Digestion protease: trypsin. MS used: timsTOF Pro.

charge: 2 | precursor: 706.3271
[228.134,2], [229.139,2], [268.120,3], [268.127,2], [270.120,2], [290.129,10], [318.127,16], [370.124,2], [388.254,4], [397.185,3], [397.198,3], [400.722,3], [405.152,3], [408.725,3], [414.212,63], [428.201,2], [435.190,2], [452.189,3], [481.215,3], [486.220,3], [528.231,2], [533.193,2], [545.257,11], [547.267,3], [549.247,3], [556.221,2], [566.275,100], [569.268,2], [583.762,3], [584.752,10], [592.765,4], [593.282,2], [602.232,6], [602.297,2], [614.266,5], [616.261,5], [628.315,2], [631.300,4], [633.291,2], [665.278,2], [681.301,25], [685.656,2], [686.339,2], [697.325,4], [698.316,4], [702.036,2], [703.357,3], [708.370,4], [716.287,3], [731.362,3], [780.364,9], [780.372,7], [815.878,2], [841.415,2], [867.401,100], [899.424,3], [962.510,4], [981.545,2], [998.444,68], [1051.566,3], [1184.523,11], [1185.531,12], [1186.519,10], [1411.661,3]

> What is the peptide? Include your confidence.
NLWMSVDPYMR
Reliability: near certain

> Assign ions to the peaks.
y4 566.275; y5 681.301; y6 780.372; y7 867.401; y8 998.444; y9 1184.523; y9²⁺ 592.765; b2 228.134; b3 414.212; b4 545.257; b6 731.362; y4-NH3 549.247; y9-H2O²⁺ 583.762; b3-NH3 397.185; b4-NH3 528.231; a6 703.357; prec-H2O²⁺ 697.325; internal WM 318.127; y9 M+1 1185.531

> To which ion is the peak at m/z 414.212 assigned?
Ion: b3. m/z: 414.212. Corresponds to the first 3 residues (NLW), charge 1+.